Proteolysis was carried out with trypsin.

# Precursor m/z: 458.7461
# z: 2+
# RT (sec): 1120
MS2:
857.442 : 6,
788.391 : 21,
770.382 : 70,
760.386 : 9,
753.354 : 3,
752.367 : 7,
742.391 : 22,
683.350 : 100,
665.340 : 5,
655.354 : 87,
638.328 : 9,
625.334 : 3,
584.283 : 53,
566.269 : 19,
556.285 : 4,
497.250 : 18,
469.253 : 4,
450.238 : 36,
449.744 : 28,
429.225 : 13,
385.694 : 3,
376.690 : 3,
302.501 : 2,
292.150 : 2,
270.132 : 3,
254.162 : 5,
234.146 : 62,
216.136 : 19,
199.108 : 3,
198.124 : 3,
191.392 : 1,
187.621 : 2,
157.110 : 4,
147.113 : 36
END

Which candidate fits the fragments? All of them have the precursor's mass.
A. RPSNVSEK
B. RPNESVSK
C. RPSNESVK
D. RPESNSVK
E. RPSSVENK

Candidate B. Matches among the b and y ions: 5 for A, 9 for B, 6 for C, 6 for D and 5 for E.

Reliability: high
What each peak is: 147.113 [y1]; 216.136 [y2-H2O]; 234.146 [y2]; 254.162 [b2]; 376.690 [b7-H2O(2+)]; 385.694 [b7(2+)]; 449.744 [parent-H2O(2+)]; 450.238 [parent-NH3(2+)]; 469.253 [a4]; 497.250 [b4]; 556.285 [a5]; 566.269 [b5-H2O]; 584.283 [b5]; 655.354 [a6]; 665.340 [b6-H2O]; 683.350 [b6]; 742.391 [a7]; 752.367 [b7-H2O]; 753.354 [b7-NH3]; 760.386 [y7]; 770.382 [b7]